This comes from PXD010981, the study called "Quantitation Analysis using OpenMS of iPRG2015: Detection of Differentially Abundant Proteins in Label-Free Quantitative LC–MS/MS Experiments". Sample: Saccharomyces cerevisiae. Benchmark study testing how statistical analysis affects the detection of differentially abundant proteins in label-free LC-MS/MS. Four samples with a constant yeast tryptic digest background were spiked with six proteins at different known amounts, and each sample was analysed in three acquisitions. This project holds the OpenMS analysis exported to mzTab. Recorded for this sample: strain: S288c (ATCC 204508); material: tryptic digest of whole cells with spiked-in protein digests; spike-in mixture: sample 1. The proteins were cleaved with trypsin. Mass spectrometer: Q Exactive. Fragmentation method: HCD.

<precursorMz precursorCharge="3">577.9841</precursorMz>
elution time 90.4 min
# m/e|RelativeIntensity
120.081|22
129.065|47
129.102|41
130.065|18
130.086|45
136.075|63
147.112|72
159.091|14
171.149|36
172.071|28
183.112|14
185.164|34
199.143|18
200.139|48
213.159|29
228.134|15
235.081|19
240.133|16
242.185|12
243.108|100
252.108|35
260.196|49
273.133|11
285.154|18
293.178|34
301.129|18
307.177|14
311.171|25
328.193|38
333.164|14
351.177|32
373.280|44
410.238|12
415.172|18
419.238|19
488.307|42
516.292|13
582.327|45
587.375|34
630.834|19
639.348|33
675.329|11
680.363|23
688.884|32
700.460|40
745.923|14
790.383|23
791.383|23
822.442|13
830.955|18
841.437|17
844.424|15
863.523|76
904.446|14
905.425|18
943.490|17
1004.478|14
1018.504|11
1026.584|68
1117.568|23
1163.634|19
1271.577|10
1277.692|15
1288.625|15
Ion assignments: y1 = 147.112, y2 = 260.196, y3 = 373.280, y4 = 488.307, y5 = 587.375, y6 = 700.460, y7 = 863.523, y8 = 1026.584, y9 = 1163.634, y9^2 = 582.327, y10 = 1277.692, y10^2 = 639.348, y11^2 = 688.884, y14^2 = 830.955, b2 = 129.065, b3 = 243.108, y1-H2O = 129.102, y1-NH3 = 130.086, y2-H2O = 242.185, y10-NH3^2 = 630.834, y11-NH3^2 = 680.363, y14-NH3^2 = 822.442, int(GN) = 172.071, int(IV-CO) = 185.164, int(NI-CO) = 200.139, int(IV) = 213.159, int(NI) = 228.134, int(NH) = 252.108, int(HY-CO) = 273.133, int(GNI) = 285.154, int(HY) = 301.129, int(VNH) = 351.177, int(NHY) = 415.172, imm Y = 136.075
ID: AGNIVNHYYLVDLLK
Confidence in the match: confident, 99%
Not ruled out: none in contention
Calculated mass: 1730.9356 Da | Precursor mass error: -2.9 ppm | Backbone bonds with an ion: 14 of 14 | From protein: UDP-N-acetylglucosamine pyrophosphorylase (QRI1, P43123) | Location: 324-338